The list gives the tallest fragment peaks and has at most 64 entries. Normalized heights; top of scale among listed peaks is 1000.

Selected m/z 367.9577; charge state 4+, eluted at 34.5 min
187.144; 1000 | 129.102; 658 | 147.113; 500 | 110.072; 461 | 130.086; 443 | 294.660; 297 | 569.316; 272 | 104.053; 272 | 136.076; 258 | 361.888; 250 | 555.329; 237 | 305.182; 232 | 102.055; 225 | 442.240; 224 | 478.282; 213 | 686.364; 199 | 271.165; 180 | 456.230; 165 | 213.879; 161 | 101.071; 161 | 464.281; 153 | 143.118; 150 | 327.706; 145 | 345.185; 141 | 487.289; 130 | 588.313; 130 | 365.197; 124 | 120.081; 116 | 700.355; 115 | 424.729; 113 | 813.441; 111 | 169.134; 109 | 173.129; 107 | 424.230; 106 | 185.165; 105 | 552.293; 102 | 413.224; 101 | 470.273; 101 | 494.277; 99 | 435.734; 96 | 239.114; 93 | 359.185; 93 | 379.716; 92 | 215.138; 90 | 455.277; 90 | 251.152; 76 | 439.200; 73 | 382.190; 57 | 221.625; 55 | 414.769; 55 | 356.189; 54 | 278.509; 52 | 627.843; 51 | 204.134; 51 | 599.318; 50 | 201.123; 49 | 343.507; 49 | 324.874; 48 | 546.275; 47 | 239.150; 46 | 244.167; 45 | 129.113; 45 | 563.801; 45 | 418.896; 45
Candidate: TLQRNGLMLHTGK
Confidence: 99%
Other possibilities: none close
PTMs: none
Molecular formula: C62H109N21O18S
Intensity explained: 49%
Cleavages seen: 7 of 12
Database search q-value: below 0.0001
Order not fixed by the main ion series: T1-L2, Q3-L7
Ions assigned:
  101.071 immonium Q
  104.053 immonium M
  110.072 immonium H
  129.102 y1-H2O+
  129.113 immonium R
  130.086 y1-NH3+
  147.113 y1+
  187.144 a2+
  204.134 y2+
  215.138 b2+
  221.625 y4++
  305.182 y3+
  382.190 internal MLH
  418.896 y11+++
  424.230 y4-H2O+
  442.240 y4+
  456.230 internal QRNG
  555.329 y5+
  627.843 y11++
  686.364 y6+

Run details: Source organism: Mus musculus. Recorded for this sample: strain: C57BL/10J; extract: SDS lysate, MED FASP LysC and trypsin digest. The peptides result from digestion with trypsin. The fragmentation method was HCD, and the measurements were made on Q Exactive HF.